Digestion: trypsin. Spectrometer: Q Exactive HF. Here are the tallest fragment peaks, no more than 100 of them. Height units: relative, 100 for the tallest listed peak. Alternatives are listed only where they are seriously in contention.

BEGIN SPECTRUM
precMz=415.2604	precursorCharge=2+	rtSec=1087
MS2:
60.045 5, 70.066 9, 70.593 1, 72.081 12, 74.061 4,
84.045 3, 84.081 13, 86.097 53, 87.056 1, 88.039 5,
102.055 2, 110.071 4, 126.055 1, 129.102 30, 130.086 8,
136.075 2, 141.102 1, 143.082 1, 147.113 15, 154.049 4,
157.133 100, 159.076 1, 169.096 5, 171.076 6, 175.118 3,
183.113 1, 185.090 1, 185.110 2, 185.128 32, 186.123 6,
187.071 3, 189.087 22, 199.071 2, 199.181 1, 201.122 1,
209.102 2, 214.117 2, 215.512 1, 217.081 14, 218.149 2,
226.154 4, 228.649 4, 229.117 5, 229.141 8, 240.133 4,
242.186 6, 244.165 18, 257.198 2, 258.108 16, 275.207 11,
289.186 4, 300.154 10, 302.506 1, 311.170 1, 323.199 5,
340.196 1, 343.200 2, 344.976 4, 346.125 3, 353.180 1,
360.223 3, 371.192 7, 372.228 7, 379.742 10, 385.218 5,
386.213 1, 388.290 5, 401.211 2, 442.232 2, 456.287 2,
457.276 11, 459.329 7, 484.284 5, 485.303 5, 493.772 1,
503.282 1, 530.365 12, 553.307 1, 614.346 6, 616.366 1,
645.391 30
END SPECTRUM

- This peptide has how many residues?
  8 residues long.

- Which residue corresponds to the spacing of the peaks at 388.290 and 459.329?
  The interval measures 71.039 and matches alanine (A), residue mass 71.037.

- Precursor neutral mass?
  Computed: 828.506 Da. Method: (m/z − 1.00728) × 2.

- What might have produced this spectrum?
  ALDAALKK
Conf.: 99%

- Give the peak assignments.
  157.133: a2, 86.097: Imm-L/I, 185.128: b2, 129.102: y1-H2O, 645.391: y6, 258.108: int(DAA), 147.113: y1, 84.081: Imm-K-NH3, 530.365: y5, 275.207: y2, 379.742: y7^2, 300.154: b3, 130.086: y1-NH3, 459.329: y4, 371.192: b4, 242.186: int(LK), 323.199: y6^2, 88.039: Imm-D, 229.117: int(LD), 388.290: y3, 187.071: int(DA), 442.232: b5, 343.200: a4, 257.198: y2-H2O, 159.076: int(DA-CO), 353.180: b4-H2O, 201.122: int(LD-CO), 143.082: int(AA)
Likely co-fragmented peptide: IRDVSTDPAAAK [z=3] - 218.149: y2, 289.186: y3, 360.223: y4, 385.218: b3, 457.276: y5, 484.284: b4